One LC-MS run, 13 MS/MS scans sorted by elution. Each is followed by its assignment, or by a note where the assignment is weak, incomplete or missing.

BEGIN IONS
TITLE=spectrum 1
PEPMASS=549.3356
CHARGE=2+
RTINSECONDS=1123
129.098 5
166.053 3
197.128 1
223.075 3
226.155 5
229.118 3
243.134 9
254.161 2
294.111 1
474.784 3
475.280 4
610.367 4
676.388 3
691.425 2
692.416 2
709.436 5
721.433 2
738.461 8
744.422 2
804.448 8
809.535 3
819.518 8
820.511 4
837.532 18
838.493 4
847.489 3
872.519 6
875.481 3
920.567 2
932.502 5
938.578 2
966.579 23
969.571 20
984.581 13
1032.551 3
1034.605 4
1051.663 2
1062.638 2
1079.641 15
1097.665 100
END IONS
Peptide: KPKQQKVEL [0.99]
Monoisotopic mass: 1096.6604 Da | Explained intensity: 72%
Ion assignments:
- 226.155: b2
- 243.134: y2-H2O
- 474.784: b8-H2O²⁺
- 475.280: b8-NH3²⁺
- 610.367: b5
- 709.436: internal-PKQQKV
- 721.433: b6-NH3
- 738.461: b6
- 744.422: y6
- 809.535: a7
- 819.518: b7-H2O
- 820.511: b7-NH3
- 837.532: b7
- 872.519: y7
- 938.578: a8
- 966.579: b8
- 969.571: y8
- 1097.665: precursor

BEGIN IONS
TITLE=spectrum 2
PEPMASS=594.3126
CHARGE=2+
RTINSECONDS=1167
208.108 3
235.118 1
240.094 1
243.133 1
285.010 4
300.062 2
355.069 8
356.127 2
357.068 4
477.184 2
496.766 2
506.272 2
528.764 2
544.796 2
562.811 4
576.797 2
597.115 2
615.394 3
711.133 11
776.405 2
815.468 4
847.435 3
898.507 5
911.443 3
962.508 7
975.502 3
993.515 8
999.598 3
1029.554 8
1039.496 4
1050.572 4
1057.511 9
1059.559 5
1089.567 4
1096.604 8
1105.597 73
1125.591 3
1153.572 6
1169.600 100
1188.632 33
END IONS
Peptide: QPM[Oxidation]AERKAQL [0.90]
Monoisotopic mass: 1186.6128 Da | Explained intensity: 11%
Ion assignments:
- 208.108: b2-H2O
- 243.133: y2-NH3
- 356.127: b3-NH3
- 528.764: b9²⁺
- 615.394: y5
- 815.468: y7
- 898.507: y8-CH4SO
- 911.443: b8-NH3
- 962.508: y8
- 1039.496: b9-NH3
- 1059.559: y9

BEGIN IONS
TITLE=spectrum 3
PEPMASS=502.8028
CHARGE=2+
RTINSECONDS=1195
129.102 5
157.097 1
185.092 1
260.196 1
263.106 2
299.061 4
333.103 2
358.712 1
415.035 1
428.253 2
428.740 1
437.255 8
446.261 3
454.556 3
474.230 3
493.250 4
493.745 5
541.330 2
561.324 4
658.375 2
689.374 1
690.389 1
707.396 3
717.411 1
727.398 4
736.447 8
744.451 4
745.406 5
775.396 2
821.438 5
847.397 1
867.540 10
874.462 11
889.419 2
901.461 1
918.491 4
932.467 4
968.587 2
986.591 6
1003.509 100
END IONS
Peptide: HPRVAPSKL [0.99]
Monoisotopic mass: 1003.5927 Da | Explained intensity: 17%
Ion assignments:
- 260.196: y2
- 428.253: b8-H2O²⁺
- 428.740: b8-NH3²⁺
- 437.255: b8²⁺
- 561.324: b5
- 658.375: b6
- 717.411: a7
- 727.398: b7-H2O
- 745.406: b7
- 867.540: y8

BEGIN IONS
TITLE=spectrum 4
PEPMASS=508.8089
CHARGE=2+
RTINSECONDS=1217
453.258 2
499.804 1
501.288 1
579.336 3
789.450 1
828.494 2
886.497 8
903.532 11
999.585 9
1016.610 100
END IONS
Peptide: LPARPHRGL [0.90]
Monoisotopic mass: 1015.6039 Da | Explained intensity: 92%
Ion assignments:
- 499.804: precursor-H2O²⁺
- 579.336: y5
- 789.450: y7-NH3
- 828.494: b7
- 886.497: y8-NH3
- 903.532: y8
- 1016.610: precursor

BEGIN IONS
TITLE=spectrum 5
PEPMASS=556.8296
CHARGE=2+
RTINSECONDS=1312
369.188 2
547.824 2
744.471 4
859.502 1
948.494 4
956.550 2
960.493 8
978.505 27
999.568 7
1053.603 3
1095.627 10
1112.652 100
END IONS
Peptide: RPDLKRQSL [0.90]
Monoisotopic mass: 1111.6462 Da | Explained intensity: 65%
Ion assignments:
- 369.188: b3
- 547.824: precursor-H2O²⁺
- 744.471: y6
- 859.502: y7
- 956.550: y8
- 1112.652: precursor

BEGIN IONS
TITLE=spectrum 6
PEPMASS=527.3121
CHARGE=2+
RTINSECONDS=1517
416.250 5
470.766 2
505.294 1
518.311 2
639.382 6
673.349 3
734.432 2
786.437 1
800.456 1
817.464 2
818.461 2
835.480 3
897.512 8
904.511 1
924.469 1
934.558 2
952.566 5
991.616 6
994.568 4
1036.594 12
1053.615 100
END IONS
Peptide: RPNLPRTVT [0.60]; alternatively RPLPRNTLS [0.30]
Another sequence also explains some of the peaks.
Ion assignments (first sequence):
- 518.311: precursor-H2O²⁺
- 734.432: b6
- 800.456: y7
- 817.464: b7-H2O
- 818.461: b7-NH3
- 835.480: b7
- 897.512: y8
- 934.558: b8
- 1053.615: precursor

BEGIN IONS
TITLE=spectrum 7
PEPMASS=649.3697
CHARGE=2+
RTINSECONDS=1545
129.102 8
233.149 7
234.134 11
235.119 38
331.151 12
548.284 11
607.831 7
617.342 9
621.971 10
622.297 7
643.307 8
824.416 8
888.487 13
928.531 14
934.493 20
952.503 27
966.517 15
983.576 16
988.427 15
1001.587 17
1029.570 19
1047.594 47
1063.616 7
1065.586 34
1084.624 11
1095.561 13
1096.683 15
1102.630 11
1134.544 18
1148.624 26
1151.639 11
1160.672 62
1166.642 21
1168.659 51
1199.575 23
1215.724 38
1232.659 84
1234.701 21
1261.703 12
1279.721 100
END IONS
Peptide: HPNSLM[Oxidation]KKITL [0.99]
Monoisotopic mass: 1296.7224 Da | Explained intensity: 32%
Ion assignments:
- 233.149: y2
- 235.119: b2
- 331.151: b3-H2O
- 824.416: b7
- 934.493: b8-H2O
- 952.503: b8
- 1001.587: b9-CH4SO
- 1063.616: y9
- 1065.586: b9
- 1102.630: b10-CH4SO
- 1148.624: b10-H2O
- 1160.672: y10
- 1166.642: b10

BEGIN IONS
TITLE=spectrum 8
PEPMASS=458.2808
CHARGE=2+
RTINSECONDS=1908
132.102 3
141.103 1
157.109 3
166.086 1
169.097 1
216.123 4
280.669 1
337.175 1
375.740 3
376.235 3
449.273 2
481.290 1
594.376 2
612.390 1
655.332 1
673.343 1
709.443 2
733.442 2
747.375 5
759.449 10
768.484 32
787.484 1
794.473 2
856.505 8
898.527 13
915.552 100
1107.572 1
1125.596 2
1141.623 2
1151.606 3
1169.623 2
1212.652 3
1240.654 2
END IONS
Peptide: RPAVGLRF [0.90]
Monoisotopic mass: 914.5450 Da | Explained intensity: 55%
Ion assignments:
- 166.086: y1
- 375.740: b7²⁺
- 449.273: precursor-H2O²⁺
- 481.290: b5
- 594.376: b6
- 733.442: b7-NH3
- 759.449: y7
- 915.552: precursor

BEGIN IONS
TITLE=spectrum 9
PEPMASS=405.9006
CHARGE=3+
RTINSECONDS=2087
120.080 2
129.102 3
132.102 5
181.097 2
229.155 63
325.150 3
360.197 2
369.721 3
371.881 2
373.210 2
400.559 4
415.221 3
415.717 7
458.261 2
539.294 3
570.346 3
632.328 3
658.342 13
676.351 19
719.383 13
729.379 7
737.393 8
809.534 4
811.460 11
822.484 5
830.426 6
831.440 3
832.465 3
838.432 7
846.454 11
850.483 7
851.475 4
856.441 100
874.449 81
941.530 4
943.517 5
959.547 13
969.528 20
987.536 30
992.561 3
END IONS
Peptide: HPRSPTPTLPL [0.90]
Monoisotopic mass: 1214.6772 Da | Explained intensity: 73%
Ion assignments:
- 132.102: y1
- 229.155: y2
- 373.210: b3-H2O
- 539.294: internal-PRSPT
- 658.342: b6-H2O
- 676.351: b6
- 846.454: a8
- 856.441: b8-H2O
- 874.449: b8
- 959.547: a9
- 969.528: b9-H2O
- 987.536: b9

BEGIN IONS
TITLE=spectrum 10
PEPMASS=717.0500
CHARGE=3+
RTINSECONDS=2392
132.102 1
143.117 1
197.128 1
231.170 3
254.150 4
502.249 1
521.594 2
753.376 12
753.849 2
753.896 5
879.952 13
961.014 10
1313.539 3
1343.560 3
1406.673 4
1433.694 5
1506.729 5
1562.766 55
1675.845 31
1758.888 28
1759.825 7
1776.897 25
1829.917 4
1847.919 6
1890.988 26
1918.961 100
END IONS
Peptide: APRSQYTTGRGSSGVGLTAAVL [0.90]
Monoisotopic mass: 2148.1287 Da | Explained intensity: 79%
Ion assignments:
- 132.102: y1
- 231.170: y2
- 753.376: b15²⁺
- 879.952: b18-H2O²⁺
- 1406.673: b14
- 1562.766: b16
- 1675.845: b17
- 1758.888: b18-H2O
- 1776.897: b18
- 1829.917: b19-H2O
- 1847.919: b19
- 1918.961: b20

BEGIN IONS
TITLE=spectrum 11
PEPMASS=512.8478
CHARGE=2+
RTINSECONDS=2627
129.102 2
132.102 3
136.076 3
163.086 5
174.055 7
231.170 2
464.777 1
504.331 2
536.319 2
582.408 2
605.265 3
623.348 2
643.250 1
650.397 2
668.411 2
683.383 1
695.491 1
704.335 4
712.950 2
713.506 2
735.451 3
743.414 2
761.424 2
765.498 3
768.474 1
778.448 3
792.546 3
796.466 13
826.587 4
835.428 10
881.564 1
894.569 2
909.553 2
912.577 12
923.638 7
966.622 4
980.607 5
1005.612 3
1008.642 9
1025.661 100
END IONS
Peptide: TPLLRALKL [0.90]
Monoisotopic mass: 1023.6805 Da | Explained intensity: 9%
Ion assignments:
- 132.102: y1
- 504.331: precursor-NH3²⁺
- 713.506: y6
- 765.498: b7
- 826.587: y7
- 923.638: y8

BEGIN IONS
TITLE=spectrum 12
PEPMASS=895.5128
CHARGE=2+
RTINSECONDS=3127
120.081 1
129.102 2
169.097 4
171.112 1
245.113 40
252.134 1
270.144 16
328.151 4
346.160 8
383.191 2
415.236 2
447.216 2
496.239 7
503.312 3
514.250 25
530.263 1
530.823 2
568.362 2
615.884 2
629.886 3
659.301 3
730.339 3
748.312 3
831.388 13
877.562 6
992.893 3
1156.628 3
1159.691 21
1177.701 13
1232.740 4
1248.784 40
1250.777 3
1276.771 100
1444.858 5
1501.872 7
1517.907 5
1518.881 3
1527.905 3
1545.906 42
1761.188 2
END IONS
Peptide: VAGALRPLVQATVPATPE [0.90]
Monoisotopic mass: 1789.0098 Da | Explained intensity: 85%
Ion assignments:
- 169.097: internal-PA
- 171.112: b2
- 245.113: y2
- 252.134: internal-PAT-H2O
- 270.144: internal-PAT
- 328.151: y3-H2O
- 346.160: y3
- 496.239: y5-H2O
- 503.312: b10²⁺
- 514.250: y5
- 568.362: b6
- 629.886: b13-H2O²⁺
- 877.562: b9
- 1159.691: b12-H2O
- 1177.701: b12
- 1248.784: a13
- 1276.771: b13
- 1444.858: b15
- 1517.907: a16
- 1527.905: b16-H2O
- 1545.906: b16

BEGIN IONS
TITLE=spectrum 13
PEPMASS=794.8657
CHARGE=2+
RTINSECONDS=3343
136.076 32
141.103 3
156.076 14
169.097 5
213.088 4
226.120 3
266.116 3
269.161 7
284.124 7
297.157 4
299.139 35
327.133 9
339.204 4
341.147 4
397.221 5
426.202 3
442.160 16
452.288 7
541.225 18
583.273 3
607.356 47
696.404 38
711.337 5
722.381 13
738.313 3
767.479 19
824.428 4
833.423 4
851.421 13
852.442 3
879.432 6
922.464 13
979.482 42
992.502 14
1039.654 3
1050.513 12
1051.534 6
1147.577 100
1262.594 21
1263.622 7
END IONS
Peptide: YYDPAGAEDPLGAIH [0.99]
Monoisotopic mass: 1587.7205 Da | Explained intensity: 80%
Ion assignments:
- 136.076: immonium Y
- 141.103: internal-PA-CO
- 156.076: y1
- 169.097: internal-PA
- 213.088: internal-DP
- 226.120: internal-PAG
- 269.161: y2
- 284.124: internal-DPA
- 297.157: internal-PAGA
- 299.139: a2
- 327.133: b2
- 339.204: internal-PLGA
- 341.147: internal-DPAG
- 397.221: y4
- 442.160: b3
- 452.288: internal-PLGAI
- 541.225: internal-PAGAED
- 607.356: y6
- 722.381: y7
- 738.313: b7
- 833.423: y8-H2O
- 851.421: y8
- 922.464: y9
- 979.482: y10
- 1050.513: y11
- 1147.577: y12
- 1262.594: y13

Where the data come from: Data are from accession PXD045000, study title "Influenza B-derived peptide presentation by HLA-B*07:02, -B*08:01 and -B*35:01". The sample derives from Homo sapiens. The sample: strain: C1R.B*07:02; material: B-lymphoblastoid cells; genotype: transfected with HLA-B*07:02; treatment: uninfected; extract: HLA class I peptides immunopurified with W6/32 antibody; fraction: pool 9. These peptides were analyzed without prior protease digestion. Spectrometer: Q Exactive.